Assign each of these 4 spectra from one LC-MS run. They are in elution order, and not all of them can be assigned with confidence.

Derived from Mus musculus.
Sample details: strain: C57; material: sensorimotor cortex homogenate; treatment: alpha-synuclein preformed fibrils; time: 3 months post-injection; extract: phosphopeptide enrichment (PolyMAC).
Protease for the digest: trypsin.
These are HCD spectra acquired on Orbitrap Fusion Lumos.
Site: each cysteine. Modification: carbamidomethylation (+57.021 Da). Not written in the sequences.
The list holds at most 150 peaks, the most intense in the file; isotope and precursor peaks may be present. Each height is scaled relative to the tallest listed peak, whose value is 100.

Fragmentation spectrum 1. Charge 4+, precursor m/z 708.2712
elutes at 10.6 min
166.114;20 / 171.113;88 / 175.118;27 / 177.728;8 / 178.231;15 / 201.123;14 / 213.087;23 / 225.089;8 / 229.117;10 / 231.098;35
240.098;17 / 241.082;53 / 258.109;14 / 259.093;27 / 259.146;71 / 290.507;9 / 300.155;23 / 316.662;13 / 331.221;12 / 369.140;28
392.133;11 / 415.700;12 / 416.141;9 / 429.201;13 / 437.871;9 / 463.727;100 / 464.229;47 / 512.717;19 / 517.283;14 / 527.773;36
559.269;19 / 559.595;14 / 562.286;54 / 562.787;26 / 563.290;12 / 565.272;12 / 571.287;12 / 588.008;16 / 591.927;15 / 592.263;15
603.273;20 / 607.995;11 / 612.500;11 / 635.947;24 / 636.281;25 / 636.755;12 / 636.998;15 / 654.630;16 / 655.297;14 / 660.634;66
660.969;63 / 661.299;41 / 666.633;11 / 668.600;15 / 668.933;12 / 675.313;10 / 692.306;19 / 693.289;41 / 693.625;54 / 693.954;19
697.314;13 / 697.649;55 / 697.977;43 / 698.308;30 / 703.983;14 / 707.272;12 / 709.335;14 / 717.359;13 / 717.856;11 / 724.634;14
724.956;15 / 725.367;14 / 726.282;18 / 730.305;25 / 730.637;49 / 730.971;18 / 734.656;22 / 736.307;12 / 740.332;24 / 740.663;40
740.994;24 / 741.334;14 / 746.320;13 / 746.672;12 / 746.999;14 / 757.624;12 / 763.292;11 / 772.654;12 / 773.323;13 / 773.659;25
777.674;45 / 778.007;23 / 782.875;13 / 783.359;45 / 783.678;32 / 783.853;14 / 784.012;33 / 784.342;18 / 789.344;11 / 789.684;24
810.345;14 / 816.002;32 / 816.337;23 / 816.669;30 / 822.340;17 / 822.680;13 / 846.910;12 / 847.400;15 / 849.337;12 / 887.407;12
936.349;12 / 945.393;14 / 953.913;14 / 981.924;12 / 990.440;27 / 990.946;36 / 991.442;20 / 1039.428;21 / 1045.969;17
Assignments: 175.118 is y1 +R; 331.221 is y2 +R; 166.114 is y2^2+; 517.283 is y4 +GE; 259.146 is y4^2+; 316.662 is y5^2+ +D; 512.717 is y9^2+; 171.113 is b2 +AV; 300.155 is b3 +E; 429.201 is b4 +E; 463.727 is y9-H3PO4^2+; 527.773 is y10-H3PO4^2+; 675.313 is y12-H3PO4^2+; 416.141 is int QGDD; 464.229 is y9-H3PO4^2+ iso1
ID: AVEEQGDDQDS(+79.97)EKS(+79.97)KPAGS(+79.97)DGERR, 25% or something else, 75%
Measured neutral mass: 2829.056 Da

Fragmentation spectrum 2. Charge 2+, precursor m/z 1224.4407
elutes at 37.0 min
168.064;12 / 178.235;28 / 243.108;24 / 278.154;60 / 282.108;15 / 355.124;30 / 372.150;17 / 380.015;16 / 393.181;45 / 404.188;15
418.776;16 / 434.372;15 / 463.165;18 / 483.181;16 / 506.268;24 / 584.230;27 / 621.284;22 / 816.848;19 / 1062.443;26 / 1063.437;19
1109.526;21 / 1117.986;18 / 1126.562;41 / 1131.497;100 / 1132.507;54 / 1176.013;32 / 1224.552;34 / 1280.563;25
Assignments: 278.154 is y2 +MK; 393.181 is y3 +D; 506.268 is y4 +L; 621.284 is y5 +D; 1131.497 is y10-H3PO4; 355.124 is b3-H2O; 483.181 is b4-H2O; 584.230 is b5-H2O; 243.108 is int NQ; 372.150 is int ENQ; 1132.507 is y10-H3PO4 iso1
ID: EENQTGPT(+79.97)TT(+79.97)PS(+79.97)DTQDLDMK, 25% or EENQT(+79.97)GPTTT(+79.97)PS(+79.97)DTQDLDMK, 15% or EENQTGPTT(+79.97)T(+79.97)PS(+79.97)DTQDLDMK, 15% or EENQTGPT(+79.97)TT(+79.97)PSDT(+79.97)QDLDMK, 5% or something else, 40%
The peaks do not settle the modification site.
Measured neutral mass: 2446.867 Da

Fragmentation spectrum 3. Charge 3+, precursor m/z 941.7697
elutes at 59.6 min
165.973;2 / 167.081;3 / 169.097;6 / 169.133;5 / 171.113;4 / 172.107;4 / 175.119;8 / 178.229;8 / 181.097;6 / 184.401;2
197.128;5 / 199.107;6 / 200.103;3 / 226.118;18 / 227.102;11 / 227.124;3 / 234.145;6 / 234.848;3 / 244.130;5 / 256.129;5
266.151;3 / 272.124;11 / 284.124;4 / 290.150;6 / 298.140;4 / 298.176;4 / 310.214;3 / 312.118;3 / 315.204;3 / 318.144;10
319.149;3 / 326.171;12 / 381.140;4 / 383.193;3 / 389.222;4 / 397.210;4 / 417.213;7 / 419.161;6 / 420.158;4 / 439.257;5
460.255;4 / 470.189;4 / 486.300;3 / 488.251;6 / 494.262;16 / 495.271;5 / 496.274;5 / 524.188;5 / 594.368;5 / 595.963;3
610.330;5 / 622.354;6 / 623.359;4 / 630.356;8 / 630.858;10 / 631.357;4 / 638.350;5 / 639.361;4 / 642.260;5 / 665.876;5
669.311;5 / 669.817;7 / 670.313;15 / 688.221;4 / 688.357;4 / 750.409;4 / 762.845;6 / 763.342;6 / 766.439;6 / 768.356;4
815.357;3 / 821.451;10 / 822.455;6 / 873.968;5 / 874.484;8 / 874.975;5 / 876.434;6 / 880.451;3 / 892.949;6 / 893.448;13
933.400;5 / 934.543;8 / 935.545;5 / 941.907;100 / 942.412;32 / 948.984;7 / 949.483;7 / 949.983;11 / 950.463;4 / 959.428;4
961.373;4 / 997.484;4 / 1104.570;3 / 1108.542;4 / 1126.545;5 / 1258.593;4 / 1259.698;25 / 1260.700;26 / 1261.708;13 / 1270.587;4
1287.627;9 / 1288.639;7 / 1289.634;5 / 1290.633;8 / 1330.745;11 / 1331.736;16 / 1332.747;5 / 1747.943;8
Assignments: 234.145 is y2 +SK; 397.210 is y3 +Y; 199.107 is y3^2+; 494.262 is y4 +P; 622.354 is y5 +K; 750.409 is y6 +Q; 821.451 is y7 +A; 934.543 is y8 +L; 1259.698 is y11 +PEV; 630.356 is y11^2+; 1330.745 is y12 +A; 665.876 is y12^2+; 873.968 is y16^2+; 1108.542 is y20^2+; 272.124 is b3 +GDV; 419.161 is b4 +M(+15.99); 244.130 is a3; 298.140 is int APE; 318.144 is int PGY; 326.171 is int PEV; 389.222 is int KPY; 417.213 is int PGYV; 420.158 is int STAC; 439.257 is int PEVL; 488.251 is int PGYVA; 638.350 is int PEVLAQ; 319.149 is int PGY iso1; 623.359 is y5 iso1; 630.858 is y11^2+ iso1; 631.357 is y11^2+ iso2; 822.455 is y7 iso1; 935.545 is y8 iso1; 1260.700 is y11 iso1; 1261.708 is y11 iso2
ID: GDVM(+15.99)STACGT(+79.97)PGYVAPEVLAQKPYSK isolated at M+1, 75% or GDVM(+15.99)ST(+79.97)ACGTPGYVAPEVLAQKPYSK isolated at M+1, 10% or GDVM(+15.99)S(+79.97)TACGTPGYVAPEVLAQKPYSK isolated at M+1, 10%
The peaks do not settle the modification site.
Taxon: Mus musculus | Measured neutral mass: 2822.287 Da (M+1 peak)

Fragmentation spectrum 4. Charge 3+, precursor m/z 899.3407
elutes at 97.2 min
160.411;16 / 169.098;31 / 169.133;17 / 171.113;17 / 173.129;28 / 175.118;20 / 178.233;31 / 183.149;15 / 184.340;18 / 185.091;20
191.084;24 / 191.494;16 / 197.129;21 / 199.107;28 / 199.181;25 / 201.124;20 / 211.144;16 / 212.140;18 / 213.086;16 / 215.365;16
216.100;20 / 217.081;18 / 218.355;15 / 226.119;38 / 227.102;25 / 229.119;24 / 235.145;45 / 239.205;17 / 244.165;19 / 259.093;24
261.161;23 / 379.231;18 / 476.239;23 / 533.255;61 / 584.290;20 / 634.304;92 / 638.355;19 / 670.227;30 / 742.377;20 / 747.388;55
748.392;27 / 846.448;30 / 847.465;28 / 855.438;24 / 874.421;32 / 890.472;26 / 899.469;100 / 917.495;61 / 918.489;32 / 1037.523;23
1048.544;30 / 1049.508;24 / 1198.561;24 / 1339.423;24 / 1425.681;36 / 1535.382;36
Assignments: 476.239 is y4; 533.255 is y5 +G; 634.304 is y6 +T; 747.388 is y7 +L; 846.448 is y8 +V; 917.495 is y9 +A; 1048.544 is y10 +M; 1535.382 is b12; 235.145 is a2; 748.392 is y7 iso1
ID: YVEDT(+79.97)DGS(+79.97)S(+79.97)PEDLMAVLTGAEEK, 70% or Y(+79.97)VEDT(+79.97)DGSS(+79.97)PEDLMAVLTGAEEK, 10% or Y(+79.97)VEDTDGS(+79.97)S(+79.97)PEDLMAVLTGAEEK, 10% or something else, 10%
The peaks do not settle the modification site.
Taxon: Mus musculus | Measured neutral mass: 2695.000 Da